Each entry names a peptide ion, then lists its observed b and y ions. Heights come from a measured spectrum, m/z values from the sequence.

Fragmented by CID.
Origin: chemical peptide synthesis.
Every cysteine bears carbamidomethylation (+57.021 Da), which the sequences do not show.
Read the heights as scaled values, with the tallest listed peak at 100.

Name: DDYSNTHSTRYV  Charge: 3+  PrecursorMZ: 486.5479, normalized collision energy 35
219.13 1 y3 2+
231.06 11 b2
281.15 1 y2
313.17 1 y5 2+
381.70 2 y6 2+
394.12 3 b3
417.16 1 b7 2+
432.22 3 y7 2+
437.25 1 y3
481.16 1 b4
489.24 1 y8 2+
511.20 1 b9 2+
532.76 29 y9 2+
538.30 1 y4
589.25 1 b10 2+
595.20 1 b5
614.29 100 y10 2+
625.33 2 y5
670.78 1 b11 2+
671.80 1 y11 2+
696.25 1 b6
762.39 1 y6
833.31 1 b7
863.44 1 y7
977.48 1 y8
1227.58 1 y10

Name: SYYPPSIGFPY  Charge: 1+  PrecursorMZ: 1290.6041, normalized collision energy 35
414.17 1 b3
426.20 1 y3
483.22 1 y4
511.22 1 b4
596.31 1 y5
608.27 1 b5
683.34 1 y6
695.30 1 b6
780.39 6 y7
808.39 19 b7
865.41 4 b8
877.45 100 y8
1012.48 63 b9
1040.51 19 y9
1109.53 3 b10
1203.57 1 y10

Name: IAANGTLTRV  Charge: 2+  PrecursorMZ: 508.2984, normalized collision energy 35
185.13 23 b2
256.17 9 b3
274.19 11 y2
295.19 1 y5 2+
370.21 9 b4
375.24 21 y3
380.72 2 y7 2+
416.24 19 y8 2+
427.23 11 b5
449.76 100 b9 2+
451.76 5 y9 2+
488.32 23 y4
528.28 3 b6
589.37 15 y5
641.36 7 b7
646.39 35 y6
742.41 5 b8
760.43 32 y7
831.47 65 y8
898.51 6 b9
902.51 11 y9

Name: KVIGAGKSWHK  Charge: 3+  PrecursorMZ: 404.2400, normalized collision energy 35
147.11 3 y1
171.13 1 b3 2+
228.17 1 b2
235.16 1 b5 2+
235.63 1 y3 2+
284.17 1 y2
341.25 1 b3
343.19 4 y5 2+
371.23 3 b8 2+
398.28 100 b4
435.73 3 y8 2+
464.27 6 b9 2+
469.31 17 b5
470.25 7 y3
492.27 11 y9 2+
526.33 2 b6
532.80 25 b10 2+
541.81 25 y10 2+
557.28 7 y4
654.43 1 b7
741.46 1 b8
742.40 1 y6
870.46 1 y8

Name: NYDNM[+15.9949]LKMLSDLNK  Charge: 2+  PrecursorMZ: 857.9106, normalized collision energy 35
261.16 12 y2
278.11 7 b2
374.24 41 y3
393.14 4 b3
410.72 1 y7 2+
448.20 1 b7 2+
489.27 22 y4
507.18 8 b4
531.30 5 y9 2+
570.26 10 b9 2+
576.30 45 y5
604.82 11 y10 2+
613.78 7 b10 2+
654.22 27 b5
661.84 83 y11 2+
671.29 31 b11 2+
689.38 45 y6
719.36 32 y12 2+
727.84 36 b12 2+
767.30 37 b6
784.86 28 b13 2+
800.89 44 y13 2+
820.42 100 y7
895.40 13 b7
948.52 42 y8
1026.44 28 b8
1061.60 22 y9
1139.52 50 b9
1208.64 12 y10
1226.55 4 b10
1322.68 11 y11
1341.58 50 b11
1437.71 12 y12
1454.67 21 b12
1568.71 9 b13

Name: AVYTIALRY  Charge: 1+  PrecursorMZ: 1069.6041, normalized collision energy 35
334.18 1 b3
338.18 2 y2
435.22 13 b4
451.27 3 y3
522.30 4 y4
548.31 5 b5
619.34 14 b6
635.39 6 y5
732.43 4 b7
736.44 6 y6
888.53 100 b8
899.50 5 y7
998.57 2 y8

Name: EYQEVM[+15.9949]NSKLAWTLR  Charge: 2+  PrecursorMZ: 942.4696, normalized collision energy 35
288.20 1 y2
293.11 1 b2
389.25 4 y3
421.17 1 b3
444.28 1 y7 2+
550.21 2 b4
563.25 1 b9 2+
575.33 9 y4
618.33 1 y10 2+
619.79 1 b10 2+
646.37 12 y5
649.28 2 b5
655.31 1 b11 2+
667.87 4 y11 2+
732.39 4 y12 2+
759.45 11 y6
796.32 7 b6
796.42 7 y13 2+
855.41 1 b14 2+
877.95 7 y14 2+
887.55 4 y7
910.36 100 b7
974.58 5 y8
997.39 1 b8
1088.62 9 y9
1125.49 1 b9
1235.66 11 y10
1238.57 3 b10
1309.61 3 b11
1334.72 5 y11
1463.77 3 y12
1495.69 2 b12
1596.74 1 b13
1709.82 1 b14

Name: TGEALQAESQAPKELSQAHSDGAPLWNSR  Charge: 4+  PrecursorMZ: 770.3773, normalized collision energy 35
288.12 11 b3
338.18 2 y5 2+
359.16 19 b4
376.19 2 y3
386.71 10 y6 2+
437.55 1 y12 3+
472.24 24 b5
480.23 1 y13 3+
508.25 1 y9 2+
509.24 1 y14 3+
551.77 2 y10 2+
562.27 6 y4
600.30 18 b6
620.30 6 y11 2+
632.65 7 y17 3+
656.33 4 b13 2+
659.66 6 b19 3+
671.34 14 b7
675.36 4 y5
688.67 41 b20 3+
688.68 41 y19 3+
720.85 2 b14 2+
727.01 16 b21 3+
731.37 15 y20 3+
746.02 4 b22 3+
760.38 47 y21 3+
763.36 6 y14 2+
772.41 1 y6
800.38 5 b8
802.05 4 b24 3+
803.39 100 y22 3+
819.90 7 y15 2+
820.91 5 b16 2+
839.75 2 b25 3+
843.45 3 y7
884.42 5 y16 2+
884.94 5 b17 2+
887.41 4 b9
900.47 10 y8
901.77 14 b26 3+
920.46 3 b18 2+
939.79 1 b27 3+
948.47 1 y17 2+
968.80 13 b28 3+
988.99 3 b19 2+
1015.47 11 b10
1015.50 11 y9
1086.51 8 b11
1090.02 1 b21 2+
1102.53 12 y10
1118.53 1 b22 2+
1140.06 4 y21 2+
1154.05 9 b23 2+
1183.56 1 b12
1202.57 3 b24 2+
1239.59 3 y11
1240.10 3 y23 2+
1310.62 1 y12
1311.65 1 b13
1396.19 1 y26 2+
1438.68 1 y13
1553.78 1 b15

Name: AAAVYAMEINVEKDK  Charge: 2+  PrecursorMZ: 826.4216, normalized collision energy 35
262.14 6 y2
313.19 11 b4
390.23 10 y3
423.24 2 y7 2+
476.25 14 b5
487.76 1 y8 2+
519.28 21 y4
547.29 14 b6
553.28 5 y9 2+
588.80 11 y10 2+
618.35 11 y5
670.33 53 y11 2+
678.33 14 b7
695.86 10 b13 2+
719.87 54 y12 2+
732.39 38 y6
753.37 5 b14 2+
755.38 47 y13 2+
790.90 15 y14 2+
807.37 26 b8
845.47 46 y7
920.45 16 b9
974.52 63 y8
1034.50 8 b10
1105.56 85 y9
1133.57 19 b11
1176.59 100 y10
1262.61 11 b12
1339.66 93 y11
1390.70 2 b13
1438.72 7 y12
1505.73 18 b14
1509.76 2 y13

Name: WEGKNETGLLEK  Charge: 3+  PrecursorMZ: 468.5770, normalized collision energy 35
147.11 2 y1
195.12 1 y3 2+
251.67 1 y4 2+
276.16 3 y2
280.18 2 y5 2+
308.15 1 b5 2+
316.13 18 b2
330.70 4 y6 2+
372.67 3 b6 2+
373.15 3 b3
389.24 12 y3
395.22 1 y7 2+
423.19 7 b7 2+
452.24 3 y8 2+
501.25 1 b4
502.32 5 y4
508.25 1 b9 2+
516.29 1 y9 2+
544.80 100 y10 2+
559.34 38 y5
564.79 2 b10 2+
609.32 67 y11 2+
615.29 3 b5
629.31 3 b11 2+
660.39 16 y6
744.33 1 b6
789.44 2 y7
845.38 1 b7
902.40 1 b8
903.48 4 y8
1015.48 1 b9
1128.57 1 b10

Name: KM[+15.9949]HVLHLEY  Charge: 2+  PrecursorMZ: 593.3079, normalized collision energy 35
182.08 7 y1
276.14 3 b2
281.14 1 y4 2+
311.12 4 y2
313.18 1 b5 2+
337.68 1 y5 2+
381.71 6 b6 2+
387.21 1 y6 2+
413.20 2 b3
424.21 6 y3
438.25 27 b7 2+
455.74 3 y7 2+
502.77 100 b8 2+
512.26 17 b4
529.26 17 y8 2+
561.27 94 y4
625.35 8 b5
674.35 8 y5
762.41 10 b6
773.42 5 y6
875.49 21 b7
910.48 10 y7
1004.53 3 b8
1057.51 12 y8

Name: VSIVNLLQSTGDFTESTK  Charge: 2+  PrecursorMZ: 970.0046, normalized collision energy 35
300.19 2 b3
335.19 8 y3
399.26 4 b4
464.24 6 y4
493.23 1 y9 2+
513.30 3 b5
536.74 1 y10 2+
565.28 10 y5
600.77 1 y11 2+
626.39 12 b6
657.31 1 y12 2+
712.35 13 y6
713.86 6 y13 2+
739.47 17 b7
770.88 6 y14 2+
827.38 13 y7
867.53 30 b8
876.95 4 y16 2+
884.40 70 y8
920.47 3 y17 2+
954.56 30 b9
985.45 68 y9
1055.61 16 b10
1072.48 100 y10
1112.63 4 b11
1200.54 47 y11
1227.66 7 b12
1313.62 57 y12
1374.73 6 b13
1426.71 14 y13
1475.77 6 b14
1540.75 28 y14
1604.82 9 b15
1639.82 2 y15
1691.85 2 b16
1752.90 1 y16
1792.90 3 b17